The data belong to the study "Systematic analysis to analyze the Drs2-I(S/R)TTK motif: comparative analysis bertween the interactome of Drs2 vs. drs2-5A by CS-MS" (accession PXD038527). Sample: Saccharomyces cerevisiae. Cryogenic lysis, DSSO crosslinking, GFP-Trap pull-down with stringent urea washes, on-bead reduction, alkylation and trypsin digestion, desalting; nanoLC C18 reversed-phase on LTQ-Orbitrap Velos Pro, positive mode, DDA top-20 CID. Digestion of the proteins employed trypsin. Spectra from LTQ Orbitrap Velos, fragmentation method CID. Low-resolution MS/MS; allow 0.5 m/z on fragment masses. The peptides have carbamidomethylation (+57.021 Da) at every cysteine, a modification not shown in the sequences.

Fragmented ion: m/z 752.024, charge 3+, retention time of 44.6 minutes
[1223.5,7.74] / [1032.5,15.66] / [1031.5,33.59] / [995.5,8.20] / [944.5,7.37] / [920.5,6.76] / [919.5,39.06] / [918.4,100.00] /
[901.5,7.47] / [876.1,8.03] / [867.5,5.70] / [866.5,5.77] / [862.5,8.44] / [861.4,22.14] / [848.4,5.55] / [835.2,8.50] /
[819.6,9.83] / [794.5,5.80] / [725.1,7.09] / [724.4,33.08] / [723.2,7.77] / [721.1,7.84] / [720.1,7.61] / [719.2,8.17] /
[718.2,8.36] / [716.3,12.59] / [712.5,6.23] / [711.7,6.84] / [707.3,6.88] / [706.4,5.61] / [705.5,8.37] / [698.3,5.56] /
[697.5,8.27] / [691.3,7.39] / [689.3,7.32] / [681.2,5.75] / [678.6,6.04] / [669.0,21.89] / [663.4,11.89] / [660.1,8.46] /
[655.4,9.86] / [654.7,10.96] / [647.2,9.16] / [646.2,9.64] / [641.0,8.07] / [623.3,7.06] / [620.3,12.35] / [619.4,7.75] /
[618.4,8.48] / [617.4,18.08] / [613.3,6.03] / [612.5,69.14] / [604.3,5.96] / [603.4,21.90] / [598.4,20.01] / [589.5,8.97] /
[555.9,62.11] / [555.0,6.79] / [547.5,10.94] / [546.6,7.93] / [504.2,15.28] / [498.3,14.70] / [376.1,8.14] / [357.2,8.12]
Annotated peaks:
m/z 376.1: y3 +NSR
m/z 504.2: y4 +Q
m/z 617.4: y5 +L
m/z 861.4: y7 +DE
m/z 918.4: y8 +G
m/z 1031.5: y9 +I
m/z 357.2: b3 +[Acetyl]-SVK
m/z 623.3: b5 +EH
m/z 866.5: b7 +NE
m/z 995.5: b8 +E
m/z 498.3: b8 2+
m/z 555.9: b9 2+ +D
m/z 1223.5: b10 +I
m/z 612.5: b10 2+
m/z 669.0: b11 2+ +I
m/z 697.5: b12 2+ +G
m/z 819.6: b14 2+ +DE
m/z 848.4: b7-H2O
m/z 603.4: b10-H2O 2+
m/z 660.1: b11-H2O 2+
m/z 876.1: b15 2+ or y15-H2O 2+
m/z 618.4: y5 isotope
m/z 862.5: y7 isotope
m/z 919.5: y8 isotope
m/z 1032.5: y9 isotope
Sequence: [Acetyl]-SVKEHNEEDIIGDELQNSR (99%)
Monoisotopic mass: 2253.0509 Da
Explained intensity: 61%
Bonds covered: 11 of 18
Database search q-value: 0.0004
Species: Saccharomyces cerevisiae
Residues the ladder does not order: S1-K3, E4-H5, N6-E7, D13-E14, N17-R19